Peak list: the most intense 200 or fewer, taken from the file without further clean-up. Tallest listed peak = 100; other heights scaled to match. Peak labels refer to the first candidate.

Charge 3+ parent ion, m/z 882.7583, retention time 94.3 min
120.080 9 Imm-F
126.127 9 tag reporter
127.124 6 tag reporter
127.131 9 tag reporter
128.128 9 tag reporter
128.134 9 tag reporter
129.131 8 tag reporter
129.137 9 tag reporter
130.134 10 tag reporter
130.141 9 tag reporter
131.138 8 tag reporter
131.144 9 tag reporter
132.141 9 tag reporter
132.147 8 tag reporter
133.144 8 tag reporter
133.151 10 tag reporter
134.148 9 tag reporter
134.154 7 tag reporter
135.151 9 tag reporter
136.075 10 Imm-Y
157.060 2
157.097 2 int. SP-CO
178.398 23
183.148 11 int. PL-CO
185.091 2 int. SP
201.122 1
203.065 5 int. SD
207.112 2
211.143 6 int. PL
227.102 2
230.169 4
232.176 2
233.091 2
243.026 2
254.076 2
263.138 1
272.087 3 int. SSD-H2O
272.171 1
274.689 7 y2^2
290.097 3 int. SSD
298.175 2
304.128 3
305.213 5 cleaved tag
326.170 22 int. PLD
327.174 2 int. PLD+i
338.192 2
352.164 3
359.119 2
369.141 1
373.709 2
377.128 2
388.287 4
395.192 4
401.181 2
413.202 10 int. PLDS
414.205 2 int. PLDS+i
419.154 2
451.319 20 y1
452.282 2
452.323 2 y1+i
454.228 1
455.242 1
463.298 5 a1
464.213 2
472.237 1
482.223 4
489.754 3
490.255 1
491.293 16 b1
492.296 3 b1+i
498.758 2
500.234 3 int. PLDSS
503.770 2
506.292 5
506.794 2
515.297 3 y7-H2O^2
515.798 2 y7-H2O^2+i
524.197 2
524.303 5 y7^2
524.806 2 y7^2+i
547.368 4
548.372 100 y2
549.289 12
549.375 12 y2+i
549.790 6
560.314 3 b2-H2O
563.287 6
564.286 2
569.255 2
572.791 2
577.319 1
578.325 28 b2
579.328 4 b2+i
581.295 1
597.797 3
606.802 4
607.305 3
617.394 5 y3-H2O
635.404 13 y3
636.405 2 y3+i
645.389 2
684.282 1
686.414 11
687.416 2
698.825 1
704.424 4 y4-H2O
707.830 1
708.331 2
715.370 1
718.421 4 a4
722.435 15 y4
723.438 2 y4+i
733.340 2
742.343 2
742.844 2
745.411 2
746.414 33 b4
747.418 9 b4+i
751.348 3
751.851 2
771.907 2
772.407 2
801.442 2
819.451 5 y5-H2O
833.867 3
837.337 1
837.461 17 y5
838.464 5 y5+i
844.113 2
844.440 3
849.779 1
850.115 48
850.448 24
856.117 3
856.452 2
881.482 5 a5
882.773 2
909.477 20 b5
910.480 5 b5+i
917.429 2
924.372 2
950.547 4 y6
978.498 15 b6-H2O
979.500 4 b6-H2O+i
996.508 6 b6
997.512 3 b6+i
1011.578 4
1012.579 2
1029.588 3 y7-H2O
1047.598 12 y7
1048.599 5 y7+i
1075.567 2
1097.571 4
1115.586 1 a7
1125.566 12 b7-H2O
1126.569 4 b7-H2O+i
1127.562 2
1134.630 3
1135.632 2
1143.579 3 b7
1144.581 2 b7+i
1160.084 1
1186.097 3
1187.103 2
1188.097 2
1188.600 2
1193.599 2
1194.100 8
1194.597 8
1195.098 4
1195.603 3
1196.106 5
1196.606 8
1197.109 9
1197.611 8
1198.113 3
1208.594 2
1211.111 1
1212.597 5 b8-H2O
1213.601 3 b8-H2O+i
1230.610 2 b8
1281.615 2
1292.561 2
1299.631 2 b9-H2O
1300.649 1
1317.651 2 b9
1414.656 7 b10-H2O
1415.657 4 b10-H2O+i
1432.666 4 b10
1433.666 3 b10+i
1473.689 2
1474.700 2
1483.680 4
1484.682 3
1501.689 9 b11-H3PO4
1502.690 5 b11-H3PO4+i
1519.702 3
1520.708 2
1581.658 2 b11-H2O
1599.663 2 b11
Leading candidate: [TMTpro]-WSPAYSFSSDS[Phospho]PLDSSPK[TMTpro]
Est. probability: 0.50
Close rivals: [TMTpro]-WSPAYSFS[Phospho]SDSPLDSSPK[TMTpro] - 0.20; [TMTpro]-WSPAYS[Phospho]FSSDSPLDSSPK[TMTpro] - 0.15; [TMTpro]-WSPAYSFSS[Phospho]DSPLDSSPK[TMTpro] - 0.10
The fragments leave the site open.
Protein match: Diacylglycerol lipase-beta (DAGLB, Q8NCG7)
Location: 569-586
Organism: Homo sapiens
Observed mass: 2645.253 Da

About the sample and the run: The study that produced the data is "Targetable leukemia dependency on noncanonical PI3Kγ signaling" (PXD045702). Sample from Homo sapiens. For digestion, trypsin was used. Instrument = Orbitrap Fusion Lumos; fragmentation = HCD.